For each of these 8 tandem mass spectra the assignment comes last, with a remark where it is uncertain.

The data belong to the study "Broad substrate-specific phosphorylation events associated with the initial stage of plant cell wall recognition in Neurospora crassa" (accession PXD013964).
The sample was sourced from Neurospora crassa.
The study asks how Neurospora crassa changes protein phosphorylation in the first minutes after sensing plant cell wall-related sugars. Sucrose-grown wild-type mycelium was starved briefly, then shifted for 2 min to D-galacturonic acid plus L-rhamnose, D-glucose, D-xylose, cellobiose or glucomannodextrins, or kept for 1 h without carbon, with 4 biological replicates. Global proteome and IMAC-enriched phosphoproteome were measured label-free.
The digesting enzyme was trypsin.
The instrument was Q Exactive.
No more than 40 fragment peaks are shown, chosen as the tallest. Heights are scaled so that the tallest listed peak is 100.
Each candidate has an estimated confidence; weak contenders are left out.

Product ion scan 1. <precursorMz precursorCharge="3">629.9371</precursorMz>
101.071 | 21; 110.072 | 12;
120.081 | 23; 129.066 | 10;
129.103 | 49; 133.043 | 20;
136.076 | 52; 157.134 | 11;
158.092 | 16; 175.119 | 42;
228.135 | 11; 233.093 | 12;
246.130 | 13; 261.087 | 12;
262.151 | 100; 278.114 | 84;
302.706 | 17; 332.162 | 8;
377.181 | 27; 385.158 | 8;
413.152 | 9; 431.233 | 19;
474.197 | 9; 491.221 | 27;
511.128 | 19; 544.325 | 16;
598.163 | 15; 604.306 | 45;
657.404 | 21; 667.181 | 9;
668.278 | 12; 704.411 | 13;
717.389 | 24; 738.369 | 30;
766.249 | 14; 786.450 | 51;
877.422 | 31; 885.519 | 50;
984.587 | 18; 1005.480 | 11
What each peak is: 175.119 [y1 +R] | 262.151 [y2 +S] | 377.181 [y3 +D] | 491.221 [y4 +N] | 604.306 [y5 +L] | 717.389 [y6 +L] | 877.422 [y7 +C(+57.02)] | 1005.480 [y8 +Q] | 598.163 [b5] | 158.092 [y1-NH3] | 474.197 [y4-NH3] | 385.158 [b4-H3PO4] | 667.181 [b6-H2O] | 766.249 [b7-H2O] | 101.071 [imm. Q] | 133.043 [imm. C(cam)]
Assignment: S(+79.97)PSMDSVVQC(+57.02)LLNDSR
Probability: 75%
Lower-ranked matches: SPS(+79.97)MDSVVQC(+57.02)LLNDSR, 20%

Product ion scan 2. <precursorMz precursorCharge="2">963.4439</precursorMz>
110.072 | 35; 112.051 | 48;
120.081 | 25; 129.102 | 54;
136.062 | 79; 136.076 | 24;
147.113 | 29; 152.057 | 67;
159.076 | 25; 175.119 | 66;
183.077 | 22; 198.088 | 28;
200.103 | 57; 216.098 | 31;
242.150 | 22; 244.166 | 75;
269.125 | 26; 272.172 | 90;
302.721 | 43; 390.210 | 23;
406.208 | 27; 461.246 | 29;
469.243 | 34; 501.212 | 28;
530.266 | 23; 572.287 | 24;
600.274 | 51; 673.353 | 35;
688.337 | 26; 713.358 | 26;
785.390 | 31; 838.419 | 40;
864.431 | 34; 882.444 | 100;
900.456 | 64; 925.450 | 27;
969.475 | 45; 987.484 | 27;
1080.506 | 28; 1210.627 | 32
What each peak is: 175.119 [y1 +R] | 390.210 [y4 +GAS] | 461.246 [y5 +A] | 530.266 [y6-H3PO4] | 688.337 [y8-H3PO4] | 785.390 [y9-H3PO4] | 882.444 [y10-H3PO4] | 969.475 [y11-H3PO4] | 1210.627 [y13-H3PO4] | 501.212 [b6-H2O] | 600.274 [b7-H2O] | 713.358 [b8-H2O] | 198.088 [internal GTG-H2O] | 200.103 [internal AGA] | 216.098 [internal GTG]
Assignment: MTAGTGVLQSPPGTS(+79.97)AGASR
Probability: 45%
Lower-ranked matches: MTAGTGVLQS(+79.97)PPGTSAGASR, 35%

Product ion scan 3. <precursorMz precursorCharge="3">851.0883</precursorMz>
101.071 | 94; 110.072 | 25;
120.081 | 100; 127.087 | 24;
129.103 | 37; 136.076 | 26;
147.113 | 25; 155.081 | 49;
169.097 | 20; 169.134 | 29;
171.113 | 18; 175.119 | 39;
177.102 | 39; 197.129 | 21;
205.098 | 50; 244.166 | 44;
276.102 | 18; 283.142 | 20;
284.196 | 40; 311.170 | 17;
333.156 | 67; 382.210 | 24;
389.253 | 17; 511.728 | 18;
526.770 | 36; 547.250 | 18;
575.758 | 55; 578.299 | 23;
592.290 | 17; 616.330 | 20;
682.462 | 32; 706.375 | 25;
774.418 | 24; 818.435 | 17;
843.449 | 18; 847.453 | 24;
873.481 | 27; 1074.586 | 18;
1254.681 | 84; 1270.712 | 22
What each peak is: 147.113 [y1 +K] | 244.166 [y2 +P] | 847.453 [y9] | 1074.586 [y11 +NL] | 1270.712 [y13 +PV] | 511.728 [b9 2+] | 547.250 [b10 2+ +A] | 575.758 [b11 2+ +G] | 129.103 [y1-H2O] | 526.770 [b11-H3PO4 2+] | 592.290 [b12-H3PO4 2+] | 818.435 [p-H3PO4 3+] | 311.170 [internal PVN] | 101.071 [imm. Q]
Assignment: RRQSS(+79.97)AAGQAGMPVNLSGTGLTSPK
Probability: 50%
Lower-ranked matches: RRQS(+79.97)SAAGQAGMPVNLSGTGLTSPK, 35%

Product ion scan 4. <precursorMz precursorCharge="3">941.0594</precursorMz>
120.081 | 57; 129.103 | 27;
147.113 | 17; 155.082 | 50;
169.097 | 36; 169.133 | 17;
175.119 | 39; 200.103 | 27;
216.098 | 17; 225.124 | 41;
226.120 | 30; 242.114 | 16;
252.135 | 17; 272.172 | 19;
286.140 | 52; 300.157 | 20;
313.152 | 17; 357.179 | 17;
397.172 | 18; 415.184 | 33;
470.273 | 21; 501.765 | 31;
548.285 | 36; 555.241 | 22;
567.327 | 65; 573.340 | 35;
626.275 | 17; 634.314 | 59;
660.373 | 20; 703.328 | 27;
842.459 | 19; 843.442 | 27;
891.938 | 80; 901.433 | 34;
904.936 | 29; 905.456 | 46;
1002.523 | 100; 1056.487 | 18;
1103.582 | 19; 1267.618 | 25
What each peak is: 175.119 [y1 +R] | 573.340 [y5] | 660.373 [y6 +S] | 905.456 [y9 +GST] | 1002.523 [y10 +P] | 501.765 [y10 2+] | 1103.582 [y11 +T] | 200.103 [b2 +AQ] | 242.114 [internal PGS] | 286.140 [internal TSP] | 120.081 [imm. F]
Assignment: AQNTGTS(+79.97)TGSFGSGS(+79.97)FATPGSTSPTLSR
Probability: 10%
Lower-ranked matches: AQNT(+79.97)GTSTGSFGSGS(+79.97)FATPGSTSPTLSR, 5%; AQNTGTSTGS(+79.97)FGSGS(+79.97)FATPGSTSPTLSR, 5%; AQNTGT(+79.97)STGSFGSGS(+79.97)FATPGSTSPTLSR, 5%

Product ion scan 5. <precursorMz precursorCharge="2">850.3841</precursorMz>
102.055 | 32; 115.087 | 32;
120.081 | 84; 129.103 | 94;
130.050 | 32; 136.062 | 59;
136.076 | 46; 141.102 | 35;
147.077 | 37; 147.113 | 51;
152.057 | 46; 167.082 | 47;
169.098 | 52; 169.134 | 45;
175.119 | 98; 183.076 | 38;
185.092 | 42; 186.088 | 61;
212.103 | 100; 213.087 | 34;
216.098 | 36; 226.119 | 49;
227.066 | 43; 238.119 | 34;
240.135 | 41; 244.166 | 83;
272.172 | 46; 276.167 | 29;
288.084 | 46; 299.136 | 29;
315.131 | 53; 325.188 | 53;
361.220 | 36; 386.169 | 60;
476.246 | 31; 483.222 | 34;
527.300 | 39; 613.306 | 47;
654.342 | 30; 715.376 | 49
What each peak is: 147.113 [y1 +K] | 185.092 [b2 +PS] | 129.103 [y1-H2O] | 167.082 [b2-H2O] | 238.119 [b3-H2O] | 102.055 [imm. E]
Assignment: PSAESM(+15.99)T(+79.97)PSSALGQLK
Probability: 30%
Lower-ranked matches: PSAES(+79.97)M(+15.99)TPSSALGQLK, 15%; PSAESM(+15.99)TPSS(+79.97)ALGQLK, 5%

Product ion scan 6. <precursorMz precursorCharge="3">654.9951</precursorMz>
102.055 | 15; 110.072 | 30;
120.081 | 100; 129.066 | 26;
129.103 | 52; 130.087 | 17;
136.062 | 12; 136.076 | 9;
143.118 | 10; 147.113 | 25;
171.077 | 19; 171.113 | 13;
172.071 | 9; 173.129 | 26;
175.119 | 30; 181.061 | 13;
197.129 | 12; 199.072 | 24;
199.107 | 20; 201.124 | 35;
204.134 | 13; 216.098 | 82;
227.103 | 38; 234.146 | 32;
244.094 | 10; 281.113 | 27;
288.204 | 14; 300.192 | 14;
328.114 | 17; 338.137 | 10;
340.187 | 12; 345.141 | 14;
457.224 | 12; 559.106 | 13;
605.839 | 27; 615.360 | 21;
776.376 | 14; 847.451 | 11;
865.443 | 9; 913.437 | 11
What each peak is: 147.113 [y1 +K] | 234.146 [y2 +S] | 847.451 [y8] | 216.098 [b2 +TN] | 345.141 [b3 +E] | 129.103 [y1-H2O] | 130.087 [y1-NH3] | 201.124 [y4-NH3 2+] | 865.443 [y16-H2O 2+] | 199.072 [b2-NH3] | 328.114 [b3-NH3] | 340.187 [internal PEI] | 102.055 [imm. E]
Assignment: TNEPEIM(+15.99)ATIDKEGAISK
Probability: 90%
Order not shown by the fragments: T1-N2, P4-I10, D11-I16

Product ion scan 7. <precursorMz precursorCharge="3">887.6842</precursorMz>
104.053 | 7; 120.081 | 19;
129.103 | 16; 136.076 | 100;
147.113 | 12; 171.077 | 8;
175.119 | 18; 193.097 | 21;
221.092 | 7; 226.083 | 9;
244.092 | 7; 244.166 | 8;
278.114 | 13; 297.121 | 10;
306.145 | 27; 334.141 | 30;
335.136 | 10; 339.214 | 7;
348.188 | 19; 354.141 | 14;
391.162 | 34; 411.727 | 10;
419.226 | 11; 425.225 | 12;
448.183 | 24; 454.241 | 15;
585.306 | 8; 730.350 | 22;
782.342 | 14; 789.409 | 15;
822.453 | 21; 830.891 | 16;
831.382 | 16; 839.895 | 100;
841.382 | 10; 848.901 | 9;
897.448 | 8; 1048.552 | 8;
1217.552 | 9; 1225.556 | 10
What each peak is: 147.113 [y1 +K] | 348.188 [y4 +GGS] | 419.226 [y5 +A] | 171.077 [b2 +(+42.01)-AG] | 334.141 [b3 +Y] | 391.162 [b4 +G] | 448.183 [b5 +G] | 129.103 [y1-H2O] | 730.350 [y9-H3PO4] | 1217.552 [y14-H3PO4] | 306.145 [a3] | 193.097 [internal GY-CO] | 221.092 [internal GY] | 278.114 [internal GYG] | 335.136 [internal GYGG] | 104.053 [imm. M] | 120.081 [imm. F] | 136.076 [imm. Y]
Assignment: (+42.01)-AGYGGYGGGDGGGFMSGSQQGGS(+79.97)QAGGSK
Probability: 85%
Order not shown by the fragments: A1-G2, Y6-Q24, G26-S28

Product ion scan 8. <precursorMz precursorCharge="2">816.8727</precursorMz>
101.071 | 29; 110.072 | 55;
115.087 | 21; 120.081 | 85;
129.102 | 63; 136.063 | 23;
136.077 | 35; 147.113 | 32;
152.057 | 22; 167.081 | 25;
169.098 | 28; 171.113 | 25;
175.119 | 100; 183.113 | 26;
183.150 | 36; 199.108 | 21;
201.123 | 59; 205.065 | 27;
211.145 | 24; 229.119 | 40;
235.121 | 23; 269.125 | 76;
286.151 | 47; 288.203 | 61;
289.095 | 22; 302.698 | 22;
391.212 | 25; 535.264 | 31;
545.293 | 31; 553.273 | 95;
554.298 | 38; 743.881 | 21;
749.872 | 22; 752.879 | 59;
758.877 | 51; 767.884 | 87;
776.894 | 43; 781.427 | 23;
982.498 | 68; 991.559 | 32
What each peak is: 175.119 [y1 +R] | 288.203 [y2 +L] | 982.498 [y8] | 286.151 [b2 +ER] | 269.125 [b2-NH3] | 553.273 [b5-H3PO4] | 767.884 [p-H3PO4 2+] | 110.072 [imm. H]
Assignment: ERPST(+79.97)PTTEHELR
Probability: 80%
Lower-ranked matches: ERPS(+79.97)TPTTEHELR, 10%